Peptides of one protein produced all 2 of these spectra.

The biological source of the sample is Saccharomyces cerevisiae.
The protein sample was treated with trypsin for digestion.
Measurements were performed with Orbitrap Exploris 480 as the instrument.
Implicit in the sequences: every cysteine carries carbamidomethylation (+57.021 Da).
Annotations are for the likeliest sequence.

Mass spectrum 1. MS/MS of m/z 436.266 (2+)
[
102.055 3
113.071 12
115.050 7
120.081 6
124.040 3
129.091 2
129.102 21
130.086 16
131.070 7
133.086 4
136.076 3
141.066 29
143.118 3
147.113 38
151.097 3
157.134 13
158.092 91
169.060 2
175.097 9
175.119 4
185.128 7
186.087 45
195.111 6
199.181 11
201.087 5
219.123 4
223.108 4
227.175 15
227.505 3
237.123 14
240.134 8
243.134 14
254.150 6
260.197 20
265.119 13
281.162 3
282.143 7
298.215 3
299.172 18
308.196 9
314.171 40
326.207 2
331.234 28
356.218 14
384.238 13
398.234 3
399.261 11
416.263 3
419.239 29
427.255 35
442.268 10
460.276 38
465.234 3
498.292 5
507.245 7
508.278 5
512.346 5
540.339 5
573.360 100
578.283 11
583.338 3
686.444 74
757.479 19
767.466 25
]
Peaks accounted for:
- 147.113: y1
- 260.197: y2
- 331.234: y3
- 460.276: y4
- 573.360: y5
- 686.444: y6
- 757.479: y7
- 186.087: b2
- 299.172: b3
- 129.102: y1-18
- 130.086: y1-17
- 442.268: y4-18
- 169.060: b2-17
- 281.162: b3-18
- 282.143: b3-17
- 158.092: a2
- 157.134: internal-AL-28
- 185.128: internal-AL
- 199.181: internal-LL-28
- 201.087: internal-EA
- 227.175: internal-LL
- 243.134: internal-LE
- 298.215: internal-ALL
- 314.171: internal-LEA
- 356.218: internal-LLE
- 427.255: internal-ALLE
- 102.055: imm E
Leading candidate: NALLEAIK
Reliability: 0.99

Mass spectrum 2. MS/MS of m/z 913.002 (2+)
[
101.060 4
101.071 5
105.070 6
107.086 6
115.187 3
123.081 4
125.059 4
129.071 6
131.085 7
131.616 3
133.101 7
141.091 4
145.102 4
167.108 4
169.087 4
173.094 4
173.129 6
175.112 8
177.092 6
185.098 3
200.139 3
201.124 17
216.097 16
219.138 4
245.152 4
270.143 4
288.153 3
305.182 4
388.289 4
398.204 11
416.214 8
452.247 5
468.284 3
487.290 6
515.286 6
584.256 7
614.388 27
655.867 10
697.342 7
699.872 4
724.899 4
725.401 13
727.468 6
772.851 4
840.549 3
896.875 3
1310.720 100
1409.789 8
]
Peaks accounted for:
- 388.289: y3
- 614.388: y5
- 727.468: y6
- 840.549: y7
- 1310.720: y11
- 655.867: y11^2
- 1409.789: y12
- 201.124: b2
- 288.153: b3
- 416.214: b4
- 515.286: b5
- 270.143: b3-18
- 398.204: b4-18
- 173.129: a2
- 487.290: a5
- 216.097: internal-SQ
- 468.284: internal-PELK
- 584.256: internal-PEDEI
- 697.342: internal-PEDEIL
- 101.071: imm Q
Leading candidate: SLSQVPEDEILPELKK
Reliability: 0.99

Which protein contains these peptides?
Small ribosomal subunit protein uS2m (MRP4, P32902).

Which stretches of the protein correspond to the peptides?
SLSQVPEDEILPELKK (60-75), NALLEAIK (330-337).

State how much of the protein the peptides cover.
The peptides cover 24 of the 394 residues, i.e. 6%.